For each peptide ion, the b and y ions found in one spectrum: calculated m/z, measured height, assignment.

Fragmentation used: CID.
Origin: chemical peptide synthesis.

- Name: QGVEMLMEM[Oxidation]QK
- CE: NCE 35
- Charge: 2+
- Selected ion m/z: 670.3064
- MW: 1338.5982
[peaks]
    275.171,2 <y2>
    285.156,15 <b3>
    398.191,7 <y6++>
    414.198,7 <b4>
    422.207,39 <y3>
    528.232,59 <y8++>
    545.239,7 <b5>
    551.249,61 <y4>
    577.766,2 <y9++>
    606.277,10 <y10++>
    658.323,10 <b6>
    682.290,100 <y5>
    789.363,12 <b7>
    795.374,71 <y6>
    918.406,10 <b8>
    926.414,44 <y7>
    1055.457,37 <y8>
    1065.441,5 <b9>
    1154.525,5 <y9>
    1193.500,5 <b10>
    1211.547,2 <y10>

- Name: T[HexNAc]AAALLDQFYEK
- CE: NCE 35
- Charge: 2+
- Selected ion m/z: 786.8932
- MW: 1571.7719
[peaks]
    276.155,16 <y2>
    376.171,3 <b2>
    439.219,40 <y3>
    447.209,12 <b3>
    518.246,3 <b4>
    528.274,2 <y8++>
    563.793,1 <y9++>
    586.287,28 <y4>
    599.311,28 <y10++>
    631.330,2 <b5>
    714.346,17 <y5>
    829.373,85 <y6>
    859.441,3 <b7>
    942.457,100 <y7>
    1055.541,52 <y8>
    1126.578,65 <y9>
    1134.568,1 <b9>
    1197.615,23 <y10>
    1297.631,2 <b10>
    1426.674,2 <b11>

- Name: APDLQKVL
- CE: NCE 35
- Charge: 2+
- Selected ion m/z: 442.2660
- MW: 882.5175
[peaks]
    132.102,8 <y1>
    169.097,7 <b2>
    231.170,7 <y2>
    284.124,9 <b3>
    327.184,4 <b6++>
    358.221,3 <y6++>
    359.265,10 <y3>
    376.719,46 <b7++>
    397.208,13 <b4>
    406.747,100 <y7++>
    487.324,13 <y4>
    525.267,10 <b5>
    600.408,9 <y5>
    653.362,23 <b6>
    715.435,28 <y6>
    752.430,47 <b7>
    812.488,1 <y7>

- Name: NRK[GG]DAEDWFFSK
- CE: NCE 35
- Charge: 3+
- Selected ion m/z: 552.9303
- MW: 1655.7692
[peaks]
    234.145,11 <y2>
    257.148,6 <b3++>
    271.151,13 <b2>
    314.662,12 <b4++>
    350.180,12 <b5++>
    357.684,7 <y5++>
    381.213,27 <y3>
    414.702,44 <b6++>
    472.215,39 <b7++>
    479.719,4 <y7++>
    513.289,13 <b3>
    515.237,100 <y8++>
    528.282,93 <y4>
    565.255,12 <b8++>
    572.751,3 <y9++>
    628.316,23 <b4>
    638.789,14 <b9++>
    693.820,5 <y10++>
    699.353,15 <b5>
    712.323,21 <b10++>
    714.361,57 <y5>
    755.839,6 <b11++>
    771.870,23 <y11++>
    828.396,14 <b6>
    829.388,77 <y6>
    943.423,5 <b7>
    958.430,21 <y7>
    1029.468,8 <y8>
    1129.502,1 <b8>
    1144.495,1 <y9>

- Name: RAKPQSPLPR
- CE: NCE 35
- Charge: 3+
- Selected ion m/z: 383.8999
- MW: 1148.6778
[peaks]
    175.119,5 <y1>
    227.150,5 <b4++>
    228.146,6 <b2>
    241.658,11 <y4++>
    272.172,17 <y2>
    285.174,3 <y5++>
    291.180,2 <b5++>
    334.696,15 <b6++>
    349.203,1 <y6++>
    356.240,17 <b3>
    397.730,4 <y7++>
    439.764,10 <b8++>
    453.293,2 <b4>
    461.777,3 <y8++>
    482.309,100 <y4>
    488.290,3 <b9++>
    497.296,5 <y9++>
    569.341,47 <y5>
    581.352,6 <b5>
    668.384,4 <b6>
    697.399,3 <y6>
    794.452,6 <y7>

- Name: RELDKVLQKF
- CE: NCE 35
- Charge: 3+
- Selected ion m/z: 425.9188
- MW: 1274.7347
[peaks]
    166.086,32 <y1>
    257.635,4 <b4++>
    268.166,3 <y4++>
    286.151,9 <b2>
    294.181,22 <y2>
    317.700,22 <y5++>
    321.682,2 <b5++>
    371.216,71 <b6++>
    381.747,24 <y6++>
    399.235,18 <b3>
    491.788,9 <b8++>
    495.803,6 <y8++>
    514.262,64 <b4>
    535.324,71 <y4>
    555.835,100 <b9++>
    634.392,23 <y5>
    642.357,54 <b5>
    741.425,3 <b6>
    854.509,4 <b7>
    982.568,3 <b8>

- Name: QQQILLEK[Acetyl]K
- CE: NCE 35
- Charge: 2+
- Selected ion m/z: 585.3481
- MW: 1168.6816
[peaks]
    257.124,5 <b2>
    317.218,28 <y2>
    385.183,3 <b3>
    446.261,77 <y3>
    457.289,11 <y7++>
    498.267,4 <b4>
    521.319,4 <y8++>
    559.345,76 <y4>
    611.351,3 <b5>
    672.429,100 <y5>
    724.435,6 <b6>
    785.513,23 <y6>
    853.478,8 <b7>
    913.572,15 <y7>
    1023.583,6 <b8>
    1041.630,2 <y8>

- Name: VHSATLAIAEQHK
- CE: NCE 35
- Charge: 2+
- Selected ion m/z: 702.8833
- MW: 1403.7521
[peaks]
    237.135,38 <b2>
    284.172,5 <y2>
    324.167,10 <b3>
    395.204,12 <b4>
    412.230,8 <y3>
    496.251,8 <b5>
    497.272,2 <b10++>
    541.273,22 <y4>
    584.820,22 <y11++>
    609.336,25 <b6>
    612.310,48 <y5>
    629.831,27 <b12++>
    653.349,45 <y12++>
    680.373,32 <b7>
    725.394,32 <y6>
    793.457,35 <b8>
    796.431,45 <y7>
    864.494,22 <b9>
    909.515,25 <y8>
    993.536,18 <b10>
    1010.563,27 <y9>
    1081.600,27 <y10>
    1121.595,10 <b11>
    1168.632,100 <y11>
    1258.654,5 <b12>

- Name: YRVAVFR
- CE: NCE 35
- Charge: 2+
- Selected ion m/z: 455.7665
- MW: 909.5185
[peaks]
    175.119,28 <y1>
    320.172,23 <b2>
    322.187,10 <y2>
    368.711,2 <b6++>
    374.235,13 <y6++>
    419.240,5 <b3>
    421.256,11 <y3>
    490.277,10 <b4>
    492.293,38 <y4>
    589.346,50 <b5>
    591.361,100 <y5>
    736.414,52 <b6>

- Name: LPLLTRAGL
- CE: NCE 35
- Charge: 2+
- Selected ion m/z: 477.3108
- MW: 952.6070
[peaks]
    211.144,12 <b2>
    324.228,12 <b3>
    372.242,3 <y7++>
    383.253,1 <b7++>
    411.763,6 <b8++>
    416.262,4 <y4>
    420.769,100 <y8++>
    437.312,6 <b4>
    517.309,28 <y5>
    538.360,1 <b5>
    630.393,24 <y6>
    694.461,2 <b6>
    743.477,27 <y7>
    765.498,1 <b7>
    840.530,5 <y8>

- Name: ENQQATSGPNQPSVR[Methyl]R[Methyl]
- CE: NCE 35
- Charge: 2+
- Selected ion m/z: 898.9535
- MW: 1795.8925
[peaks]
    372.151,2 <b3>
    491.283,4 <y8++>
    500.210,2 <b4>
    519.794,11 <y9++>
    545.352,1 <y4>
    563.310,7 <y10++>
    571.247,3 <b5>
    613.834,7 <y11++>
    642.405,8 <y5>
    649.352,8 <y12++>
    672.295,2 <b6>
    713.381,9 <y13++>
    759.327,1 <b7>
    770.463,4 <y6>
    777.411,9 <y14++>
    804.890,1 <b15++>
    816.348,2 <b8>
    834.432,100 <y15++>
    884.506,4 <y7>
    913.401,1 <b9>
    981.559,4 <y8>
    1027.444,1 <b10>
    1038.580,4 <y9>
    1125.612,2 <y10>
    1155.503,5 <b11>
    1226.660,2 <y11>
    1297.697,1 <y12>
    1339.587,1 <b13>
    1608.772,13 <b15>

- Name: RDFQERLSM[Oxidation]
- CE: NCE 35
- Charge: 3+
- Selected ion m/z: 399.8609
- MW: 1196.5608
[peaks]
    136.571,4 <b2++>
    166.053,35 <y1>
    253.085,20 <y2>
    272.135,6 <b2>
    274.135,12 <b4++>
    326.160,5 <y5++>
    338.656,12 <b5++>
    366.169,10 <y3>
    390.189,62 <y6++>
    416.707,21 <b6++>
    419.204,11 <b3>
    473.249,89 <b7++>
    516.765,100 <b8++>
    521.237,1 <y8++>
    522.270,13 <y4>
    547.262,6 <b4>
    651.313,20 <y5>